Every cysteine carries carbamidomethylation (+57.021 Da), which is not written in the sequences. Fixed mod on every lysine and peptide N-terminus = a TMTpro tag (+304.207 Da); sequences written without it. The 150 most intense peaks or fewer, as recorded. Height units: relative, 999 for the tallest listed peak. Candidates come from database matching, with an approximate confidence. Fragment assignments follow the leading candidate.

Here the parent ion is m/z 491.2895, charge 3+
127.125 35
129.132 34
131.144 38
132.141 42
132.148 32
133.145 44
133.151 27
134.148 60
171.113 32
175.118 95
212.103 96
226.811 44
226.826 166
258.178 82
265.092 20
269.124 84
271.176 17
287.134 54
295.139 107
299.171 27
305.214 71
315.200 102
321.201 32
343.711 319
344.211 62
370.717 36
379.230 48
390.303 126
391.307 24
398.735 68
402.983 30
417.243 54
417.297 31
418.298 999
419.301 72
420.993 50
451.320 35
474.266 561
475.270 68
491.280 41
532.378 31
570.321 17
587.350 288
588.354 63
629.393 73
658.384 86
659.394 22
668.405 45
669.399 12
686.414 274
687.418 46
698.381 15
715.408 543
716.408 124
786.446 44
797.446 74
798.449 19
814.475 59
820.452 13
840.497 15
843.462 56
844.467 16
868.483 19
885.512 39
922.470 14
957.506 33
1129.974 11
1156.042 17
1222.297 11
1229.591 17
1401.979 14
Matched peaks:
ion	m/z
y1 +R	175.12
y3 +IE	417.24
y4 +G	474.27
y5 +L	587.35
y6 +A	658.38
y7 +G	715.41
y8 +A	786.45
y9 +G	843.46
y10 +N	957.51
b1 +L	418.30
b3 +PN	629.39
b4 +G	686.41
b6 +AG	814.48
b7 +A	885.51
y2-NH3	287.13
y5-NH3	570.32
y7-NH3	698.38
b4-H2O	668.41
b6-NH3	797.45
b7-NH3	868.48
a1	390.30
LG internal	171.11
PN internal	212.10
PNG internal	269.12
GALG internal	299.17
intact tag	305.21
reporter ion	127.13
reporter ion	129.13
reporter ion	131.14
reporter ion	132.14
reporter ion	132.15
reporter ion	133.15
reporter ion	133.15
reporter ion	134.15
a1 isotope	391.31
b1 isotope	419.30
y4 isotope	475.27
y5 isotope	588.35
b4 isotope	687.42
y7 isotope	716.41
b6-NH3 isotope	798.45
y9 isotope	844.47
Assignment: LPNGAGALGIER
Probability correct: 99%
Formula: C58[13C]7H111N17[15N]2O19; Calculated monoisotopic mass: 1470.8479 Da; Mass error: -0.8 ppm; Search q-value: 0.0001; Source protein: Outer membrane protein beta-barrel domain-containing protein (Bd3340, Q6MI35); Residues: 127-138; Species: Bdellovibrio bacteriovorus

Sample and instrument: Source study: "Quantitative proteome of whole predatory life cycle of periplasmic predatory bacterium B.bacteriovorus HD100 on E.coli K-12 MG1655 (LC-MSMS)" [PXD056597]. Organism: Bdellovibrio bacteriovorus HD100. Experimental condition: strain: HD100 and K-12 MG1655; material: cell pellet; genotype: wild type; medium: Ca/HEPES buffer. Proteins were cut into peptides with trypsin. Spectra from Orbitrap Fusion Lumos.